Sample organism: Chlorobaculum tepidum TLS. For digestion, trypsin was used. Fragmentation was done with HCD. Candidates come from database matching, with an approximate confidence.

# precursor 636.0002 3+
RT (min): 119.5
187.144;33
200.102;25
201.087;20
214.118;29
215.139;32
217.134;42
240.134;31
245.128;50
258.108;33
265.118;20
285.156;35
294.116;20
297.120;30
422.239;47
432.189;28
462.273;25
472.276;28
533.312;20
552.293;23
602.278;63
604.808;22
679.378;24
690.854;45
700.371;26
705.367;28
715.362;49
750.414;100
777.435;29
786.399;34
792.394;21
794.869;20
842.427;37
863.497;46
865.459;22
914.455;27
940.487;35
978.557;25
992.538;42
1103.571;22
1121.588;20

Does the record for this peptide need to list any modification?
None to report.

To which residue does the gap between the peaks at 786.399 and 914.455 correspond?
They sit 128.056 apart, and that matches glutamine (Q) (residue mass 128.059).

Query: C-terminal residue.
Lysine, K.

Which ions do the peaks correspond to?
y_3 +FQK at 422.239, y_5 +EK at 679.378, y_6 +A at 750.414, y_7 +I at 863.497, y_8 +E at 992.538, b_5 at 602.278, b_6 +I at 715.362, b_7 +A at 786.399, b_8 +Q at 914.455, y_4-NH3 at 533.312, y_9-NH3 at 1103.571, y_9-NH3(2+) at 552.293

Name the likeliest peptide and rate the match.
DTKEQIAQEIAEKFQK (near certain, 99%)

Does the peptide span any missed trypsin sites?
missed=2; after K3 and K13.

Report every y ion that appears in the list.
y3, y5, y6, y7 and y8.

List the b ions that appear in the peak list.
b5, b6, b7 and b8.